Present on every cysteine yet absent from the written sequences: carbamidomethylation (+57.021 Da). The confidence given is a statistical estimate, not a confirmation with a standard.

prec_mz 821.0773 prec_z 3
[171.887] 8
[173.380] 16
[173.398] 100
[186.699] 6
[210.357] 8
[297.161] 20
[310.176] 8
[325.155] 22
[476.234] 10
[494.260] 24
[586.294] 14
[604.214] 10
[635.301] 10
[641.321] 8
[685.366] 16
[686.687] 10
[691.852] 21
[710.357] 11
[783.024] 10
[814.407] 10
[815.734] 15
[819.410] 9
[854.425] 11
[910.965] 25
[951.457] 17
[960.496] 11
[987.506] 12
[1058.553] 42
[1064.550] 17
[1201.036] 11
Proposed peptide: WFAHVLASQGNWIHEVPDQAR
Conf.: strong, 90%
Formula: C113H161N33O30
Explained intensity: 27%
Backbone bonds with an ion: 8 of 20
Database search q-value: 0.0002
Observed mass: 2460.210 Da
Order not fixed by the main ion series: W1-H4, A7-W12, P17-R21
Assigned peaks:
[171.887] 8 n/a
[173.380] 16 n/a
[173.398] 100 n/a
[186.699] 6 n/a
[210.357] 8 n/a
[297.161] 20 n/a
[310.176] 8 n/a
[325.155] 22 n/a
[476.234] 10 y8^2
[494.260] 24 n/a
[586.294] 14 y5
[604.214] 10 n/a
[635.301] 10 n/a
[641.321] 8 b5
[685.366] 16 y6
[686.687] 10 n/a
[691.852] 21 n/a
[710.357] 11 n/a
[783.024] 10 n/a
[814.407] 10 y7
[815.734] 15 n/a
[819.410] 9 n/a
[854.425] 11 y15^2
[910.965] 25 y16^2
[951.457] 17 y8
[960.496] 11 y17^2
[987.506] 12 n/a
[1058.553] 42 n/a
[1064.550] 17 y9
[1201.036] 11 n/a

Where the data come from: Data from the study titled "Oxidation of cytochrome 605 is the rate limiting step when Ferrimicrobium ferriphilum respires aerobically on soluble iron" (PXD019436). Source organism: Ferrimicrobium acidiphilum DSM 19497. Sample conditions: run type: fraction series; strain: DSM 19497; material: cells; fraction: basic reverse phase fraction 05. The peptides result from digestion with trypsin. Instrument and fragmentation method: Orbitrap Fusion, HCD.